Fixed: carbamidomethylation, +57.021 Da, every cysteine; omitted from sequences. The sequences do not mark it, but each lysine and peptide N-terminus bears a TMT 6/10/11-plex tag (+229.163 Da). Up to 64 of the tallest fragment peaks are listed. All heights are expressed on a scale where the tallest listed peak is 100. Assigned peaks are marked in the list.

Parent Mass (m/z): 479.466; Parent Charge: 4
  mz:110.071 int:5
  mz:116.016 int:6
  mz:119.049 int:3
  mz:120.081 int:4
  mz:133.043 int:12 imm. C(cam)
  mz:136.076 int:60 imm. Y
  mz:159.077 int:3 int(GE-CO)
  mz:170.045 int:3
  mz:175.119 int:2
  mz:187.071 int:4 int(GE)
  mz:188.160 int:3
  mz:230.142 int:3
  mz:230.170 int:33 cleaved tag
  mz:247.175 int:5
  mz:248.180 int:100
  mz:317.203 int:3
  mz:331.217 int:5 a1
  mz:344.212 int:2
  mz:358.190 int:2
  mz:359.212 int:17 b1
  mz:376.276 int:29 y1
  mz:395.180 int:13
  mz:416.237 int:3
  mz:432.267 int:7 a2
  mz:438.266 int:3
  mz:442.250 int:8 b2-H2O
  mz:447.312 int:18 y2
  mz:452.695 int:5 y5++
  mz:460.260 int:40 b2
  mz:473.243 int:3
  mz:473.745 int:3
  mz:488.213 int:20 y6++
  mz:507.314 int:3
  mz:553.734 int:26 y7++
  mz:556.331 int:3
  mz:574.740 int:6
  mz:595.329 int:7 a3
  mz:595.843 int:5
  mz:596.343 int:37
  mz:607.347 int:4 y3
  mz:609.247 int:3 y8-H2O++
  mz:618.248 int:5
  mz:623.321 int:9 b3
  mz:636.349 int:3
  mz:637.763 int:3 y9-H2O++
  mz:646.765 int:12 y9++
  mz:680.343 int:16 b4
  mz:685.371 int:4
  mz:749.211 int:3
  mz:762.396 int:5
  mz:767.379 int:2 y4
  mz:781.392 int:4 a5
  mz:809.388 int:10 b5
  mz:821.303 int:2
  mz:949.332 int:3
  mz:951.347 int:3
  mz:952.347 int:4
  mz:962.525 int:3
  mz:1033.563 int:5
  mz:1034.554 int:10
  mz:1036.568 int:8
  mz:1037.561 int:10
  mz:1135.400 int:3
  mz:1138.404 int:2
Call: ETYGEMADCCAK with a sodium ion in place of a proton (+21.982 Da) (unlocalised) 90%
Source protein: Albumin (ALB, P02768)
Position in protein: 106-117
Species: Homo sapiens

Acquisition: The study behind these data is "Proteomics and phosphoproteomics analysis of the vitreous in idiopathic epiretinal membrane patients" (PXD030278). This sample is of Homo sapiens origin. Sample conditions: material: vitreous humor. Enzymatic digestion was performed using trypsin. Acquired on Orbitrap Exploris 480 with HCD.